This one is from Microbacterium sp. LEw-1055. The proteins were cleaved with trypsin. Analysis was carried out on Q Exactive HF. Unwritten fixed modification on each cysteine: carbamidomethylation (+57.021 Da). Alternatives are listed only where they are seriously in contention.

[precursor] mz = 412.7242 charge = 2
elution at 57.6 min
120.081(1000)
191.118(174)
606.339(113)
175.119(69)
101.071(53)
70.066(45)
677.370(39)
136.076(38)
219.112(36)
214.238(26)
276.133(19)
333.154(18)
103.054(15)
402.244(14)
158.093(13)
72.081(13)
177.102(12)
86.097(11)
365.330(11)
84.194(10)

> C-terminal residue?
Arginine, R.

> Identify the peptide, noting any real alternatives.
FAGFQVR
Chance of being right: 99%

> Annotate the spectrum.
72.08 = immonium V, 101.07 = immonium Q, 120.08 = immonium F, 158.09 = y1-NH3, 175.12 = y1, 191.12 = a2, 219.11 = b2, 276.13 = b3, 333.15 = GFQ internal, 402.24 = y3, 606.34 = y5, 677.37 = y6

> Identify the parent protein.
Transcriptional regulator (NS220_17450, A0A147FBV9, Microbacterium testaceum), residues 25 to 31 (other genes whose proteins hold it: 2).

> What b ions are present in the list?
b2 and b3.

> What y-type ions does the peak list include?
y1, y3, y5 and y6.